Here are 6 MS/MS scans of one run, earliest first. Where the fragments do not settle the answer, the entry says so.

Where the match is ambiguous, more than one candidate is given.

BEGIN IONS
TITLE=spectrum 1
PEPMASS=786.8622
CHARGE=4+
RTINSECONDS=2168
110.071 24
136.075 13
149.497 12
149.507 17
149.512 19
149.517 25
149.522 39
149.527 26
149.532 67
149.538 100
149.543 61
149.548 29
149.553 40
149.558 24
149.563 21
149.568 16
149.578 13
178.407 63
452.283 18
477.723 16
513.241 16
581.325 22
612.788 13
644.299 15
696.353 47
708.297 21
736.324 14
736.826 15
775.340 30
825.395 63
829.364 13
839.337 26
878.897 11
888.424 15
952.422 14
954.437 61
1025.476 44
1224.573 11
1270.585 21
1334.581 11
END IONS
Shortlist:
1. (+304.21)-FEDEEAQAVYWHSSAHIMGEAM(+15.99)ER as its M+1 isotope | confident, 98%
PTMs: a TMTpro tag on the N-terminus and oxidation on M22
Formula: C130[13C]7H200N34[15N]2O45S2
Calculated mass: 3142.4085 Da
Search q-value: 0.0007
Order not fixed by the main ion series: Q7-A8, V9-Y10, S13-H16, G19-R24
Annotation: immonium H = 110.071, immonium Y = 136.075, b1 = 452.283, b2 = 581.325, y6-64 = 644.299, b3 = 696.353, y6 = 708.297, y13^2+ = 736.324, y13^2+ isotope = 736.826, y7-64 = 775.340, b4 = 825.395, y14^2+ = 829.364, y7 = 839.337, y8-64 = 888.424, y8 = 952.422, b5 = 954.437, b6 = 1025.476, b8 = 1224.573, y12-64 = 1270.585, y12 = 1334.581

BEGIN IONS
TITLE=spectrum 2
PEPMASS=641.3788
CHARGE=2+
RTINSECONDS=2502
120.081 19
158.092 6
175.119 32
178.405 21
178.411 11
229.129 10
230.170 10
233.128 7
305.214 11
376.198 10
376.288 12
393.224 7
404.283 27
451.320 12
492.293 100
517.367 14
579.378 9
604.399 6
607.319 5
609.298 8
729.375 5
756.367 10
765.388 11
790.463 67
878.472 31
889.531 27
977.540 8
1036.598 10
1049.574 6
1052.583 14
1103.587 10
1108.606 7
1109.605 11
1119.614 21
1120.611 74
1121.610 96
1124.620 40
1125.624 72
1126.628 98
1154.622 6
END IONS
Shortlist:
1. (+304.21)-VLSADVFAR | confident, 99%
PTMs: a TMTpro tag on the N-terminus
Formula: C52[13C]7H97N13[15N]2O16
Calculated mass: 1280.7413 Da
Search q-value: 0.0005
Peptide ends: one end was not made by the enzyme
Order not fixed by the main ion series: none
Annotation: immonium F = 120.081, y1-17 = 158.092, y1 = 175.119, y2-17 = 229.129, intact tag = 305.214, y3-17 = 376.198, a1 = 376.288, y3 = 393.224, b1 = 404.283, y4 = 492.293, b2 = 517.367, b3 = 604.399, y5 = 607.319, y7 = 765.388, b5 = 790.463, y8 = 878.472, b6 = 889.531, b7 = 1036.598

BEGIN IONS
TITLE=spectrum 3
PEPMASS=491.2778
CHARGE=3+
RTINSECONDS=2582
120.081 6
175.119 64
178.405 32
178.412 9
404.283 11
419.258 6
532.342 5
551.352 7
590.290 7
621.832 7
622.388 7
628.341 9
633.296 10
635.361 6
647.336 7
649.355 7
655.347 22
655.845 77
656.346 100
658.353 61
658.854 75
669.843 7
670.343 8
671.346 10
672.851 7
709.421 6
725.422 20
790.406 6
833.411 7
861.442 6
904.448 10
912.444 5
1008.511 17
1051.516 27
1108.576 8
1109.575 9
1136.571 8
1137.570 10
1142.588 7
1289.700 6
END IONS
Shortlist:
1. (+304.21)-VFASLPQVER with a sodium ion in place of a proton (+21.982 Da) (unlocalised) | probable, 90%
Annotation: immonium F = 120.081, y1 = 175.119, b1 = 404.283, b2 = 551.352, b3 = 622.388, y5-17 = 633.296, b4 = 709.421, y7-17 = 833.411, y8-17 = 904.448, y9-17 = 1051.516

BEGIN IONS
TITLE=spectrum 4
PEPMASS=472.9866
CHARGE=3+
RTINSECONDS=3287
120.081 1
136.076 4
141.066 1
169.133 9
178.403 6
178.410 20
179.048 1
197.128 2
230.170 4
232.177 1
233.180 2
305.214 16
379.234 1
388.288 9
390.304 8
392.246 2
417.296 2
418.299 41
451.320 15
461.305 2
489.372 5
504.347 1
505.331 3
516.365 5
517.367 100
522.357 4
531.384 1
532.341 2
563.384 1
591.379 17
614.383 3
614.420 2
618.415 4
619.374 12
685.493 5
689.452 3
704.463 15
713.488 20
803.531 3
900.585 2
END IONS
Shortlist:
1. (+304.21)-LVPVLS(-18.01)AK(+304.21) | probable, 90%
PTMs: a TMTpro tag on the N-terminus, dehydration on S6 and a TMTpro tag on K8
Formula: C55[13C]14H119N11[15N]4O15
Calculated mass: 1415.9361 Da
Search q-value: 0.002
Order not fixed by the main ion series: none
Annotation: internal-S(-18.01)A = 141.066, internal-VP-28 = 169.133, internal-VP = 197.128, intact tag = 305.214, internal-PVLS(-18.01) = 379.234, a1 = 390.304, b1 = 418.299, y1 = 451.320, a2 = 489.372, y2-18 = 504.347, y2-17 = 505.331, b2 = 517.367, y2 = 522.357, y3 = 591.379, b3 = 614.420, a4 = 685.493, y4 = 704.463, b4 = 713.488, y5 = 803.531, y6 = 900.585

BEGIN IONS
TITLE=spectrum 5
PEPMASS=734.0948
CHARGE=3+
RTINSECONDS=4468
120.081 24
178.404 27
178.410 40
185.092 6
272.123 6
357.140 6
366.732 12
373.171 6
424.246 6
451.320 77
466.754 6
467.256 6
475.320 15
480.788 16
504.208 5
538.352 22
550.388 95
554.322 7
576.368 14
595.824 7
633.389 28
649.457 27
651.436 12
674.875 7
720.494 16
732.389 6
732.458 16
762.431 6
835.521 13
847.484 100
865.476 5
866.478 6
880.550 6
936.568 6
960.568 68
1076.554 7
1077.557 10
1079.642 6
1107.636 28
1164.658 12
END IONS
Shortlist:
1. (+304.21)-GAVFEGLGNVASVELK(+304.21) as its M+2 isotope | possible, 40%
2. (+304.21)-ARFEEHK(+304.21)NEK(+304.21) | unlikely, 10%
More than one peptide fits the precursor and some of the fragments.
Annotation, taking the likeliest candidate: immonium F = 120.081, y1 = 451.320, b6 = 865.476, b6 isotope = 866.478

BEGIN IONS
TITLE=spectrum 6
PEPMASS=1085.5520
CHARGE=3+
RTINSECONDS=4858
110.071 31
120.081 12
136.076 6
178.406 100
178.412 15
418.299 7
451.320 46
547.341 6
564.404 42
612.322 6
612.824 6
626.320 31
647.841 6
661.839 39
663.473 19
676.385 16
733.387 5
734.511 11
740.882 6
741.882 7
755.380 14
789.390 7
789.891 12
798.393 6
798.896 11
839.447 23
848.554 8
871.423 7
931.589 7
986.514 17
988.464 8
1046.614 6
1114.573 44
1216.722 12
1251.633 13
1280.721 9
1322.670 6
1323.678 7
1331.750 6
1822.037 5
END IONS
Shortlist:
1. (+304.21)-LEEYFQHAWSYTN(+0.98)GIDM(+15.99)NAVLK(+304.21) | probable, 85%
2. (+304.21)-LEEYFQHAWSYTNGIDM(+15.99)NAVLK(+304.21) as its M+1 isotope | unlikely, 5%
A deamidated peptide is hard to tell from a heavier isotope of the unmodified one.
PTMs: a TMTpro tag on the N-terminus, deamidation on N13, oxidation on M17 and a TMTpro tag on K22
Formula: C136[13C]14H222N30[15N]4O44S
Calculated mass: 3253.6251 Da
Order not fixed by the main ion series: W9-S10, Y11-N13, G14-M17
Annotation, taking the likeliest candidate: immonium H = 110.071, immonium F = 120.081, immonium Y = 136.076, b1 = 418.299, y1 = 451.320, b2 = 547.341, y2 = 564.404, b7^2+ = 626.320, b8^2+ = 661.839, y3 = 663.473, b3 = 676.385, y4 = 734.511, b10-18^2+ = 789.390, b10-18^2+ isotope = 789.891, b10^2+ = 798.393, b4 = 839.447, y5 = 848.554, y6-64 = 931.589, b5 = 986.514, y7-64 = 1046.614, b6 = 1114.573, y9-64 = 1216.722, b7 = 1251.633, y9 = 1280.721, b8 = 1322.670, b8 isotope = 1323.678, y10-64 = 1331.750

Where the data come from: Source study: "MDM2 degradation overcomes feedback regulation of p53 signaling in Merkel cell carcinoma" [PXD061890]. The sample was prepared from Homo sapiens. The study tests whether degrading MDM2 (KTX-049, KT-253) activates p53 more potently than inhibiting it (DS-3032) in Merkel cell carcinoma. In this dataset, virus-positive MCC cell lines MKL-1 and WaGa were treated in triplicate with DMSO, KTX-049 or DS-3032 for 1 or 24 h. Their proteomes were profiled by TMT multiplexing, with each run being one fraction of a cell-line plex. The digest was prepared with trypsin. Which instrument and fragmentation? Orbitrap Fusion Lumos and HCD.